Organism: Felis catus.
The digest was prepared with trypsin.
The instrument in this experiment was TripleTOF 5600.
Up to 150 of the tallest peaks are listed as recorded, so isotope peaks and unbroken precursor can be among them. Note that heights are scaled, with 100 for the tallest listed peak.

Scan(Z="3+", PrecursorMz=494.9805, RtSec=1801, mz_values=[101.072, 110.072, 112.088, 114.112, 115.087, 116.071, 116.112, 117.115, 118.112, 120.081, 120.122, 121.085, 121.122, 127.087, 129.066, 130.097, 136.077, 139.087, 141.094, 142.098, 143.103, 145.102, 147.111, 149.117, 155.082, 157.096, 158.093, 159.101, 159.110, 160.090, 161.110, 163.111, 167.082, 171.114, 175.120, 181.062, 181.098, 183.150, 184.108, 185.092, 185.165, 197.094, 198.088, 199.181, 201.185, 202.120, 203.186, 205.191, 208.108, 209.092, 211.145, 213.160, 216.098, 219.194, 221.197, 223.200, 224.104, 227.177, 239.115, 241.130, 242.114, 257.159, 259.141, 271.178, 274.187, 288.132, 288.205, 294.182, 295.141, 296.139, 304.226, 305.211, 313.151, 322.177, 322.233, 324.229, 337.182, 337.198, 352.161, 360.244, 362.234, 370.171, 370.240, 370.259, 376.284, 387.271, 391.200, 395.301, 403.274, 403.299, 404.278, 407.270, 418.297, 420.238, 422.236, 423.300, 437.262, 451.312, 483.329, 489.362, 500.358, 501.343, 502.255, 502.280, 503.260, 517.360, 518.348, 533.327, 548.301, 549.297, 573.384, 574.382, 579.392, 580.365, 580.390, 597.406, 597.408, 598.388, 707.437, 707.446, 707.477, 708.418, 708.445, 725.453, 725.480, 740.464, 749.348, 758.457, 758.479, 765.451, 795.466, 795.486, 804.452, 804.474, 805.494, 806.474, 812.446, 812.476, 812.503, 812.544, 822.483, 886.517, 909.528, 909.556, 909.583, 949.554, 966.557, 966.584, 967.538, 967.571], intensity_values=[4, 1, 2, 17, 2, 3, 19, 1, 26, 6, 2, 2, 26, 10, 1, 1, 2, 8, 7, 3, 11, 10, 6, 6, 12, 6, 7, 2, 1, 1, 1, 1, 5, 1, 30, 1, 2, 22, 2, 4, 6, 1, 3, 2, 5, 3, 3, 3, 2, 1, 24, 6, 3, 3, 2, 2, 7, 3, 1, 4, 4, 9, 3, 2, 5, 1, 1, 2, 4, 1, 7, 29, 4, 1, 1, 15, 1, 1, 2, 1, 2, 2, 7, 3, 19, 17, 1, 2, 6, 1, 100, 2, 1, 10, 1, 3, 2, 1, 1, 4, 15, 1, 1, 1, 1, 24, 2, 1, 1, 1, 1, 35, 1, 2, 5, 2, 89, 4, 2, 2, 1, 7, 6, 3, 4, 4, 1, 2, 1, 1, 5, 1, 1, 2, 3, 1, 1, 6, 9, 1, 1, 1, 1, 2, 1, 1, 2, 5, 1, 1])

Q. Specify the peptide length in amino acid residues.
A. Length: 11 residues.

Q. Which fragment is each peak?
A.
175.120 y1
274.187 y2
387.271 y3
500.358 y4
597.408 y5
725.480 y6
812.503 y7
909.556 y8
966.584 y9
404.278 b1
517.360 b2
574.382 b3
758.457 b5
886.517 b6
158.093 y1-NH3
257.159 y2-NH3
370.240 y3-NH3
483.329 y4-NH3
580.390 y5-NH3
708.445 y6-NH3
795.466 y7-NH3
949.554 y9-NH3
740.464 b5-H2O
966.557 b7-NH3
376.284 a1
489.362 a2
127.087 internal GP-CO
155.082 internal GP
157.096 internal PS-CO
167.082 internal PS-H2O
171.114 internal IG
183.150 internal PI-CO
185.092 internal PS
185.165 internal LV-CO
198.088 internal SQ-H2O
199.181 internal IL-CO
211.145 internal PI
213.160 internal LV
216.098 internal SQ
224.104 internal GPS-H2O
227.177 internal IL
242.114 internal GPS
295.141 internal PSQ-H2O
313.151 internal PSQ
324.229 internal PIL
370.171 internal GPSQ
423.300 internal PILV
101.072 Imm-Q
112.088 Imm-R-NH3
305.211 cleaved tag
114.112 reporter ion
116.112 reporter ion
117.115 reporter ion
118.112 reporter ion
120.122 reporter ion
121.122 reporter ion

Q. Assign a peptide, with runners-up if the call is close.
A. {"(itraq8)-VIGPSQPILVR": "secure"}

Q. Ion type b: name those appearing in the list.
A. b1, b2, b3, b5 and b6.

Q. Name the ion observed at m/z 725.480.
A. mz=725.480; ion=y6; description=the last 6 residues (QPILVR), charge 1+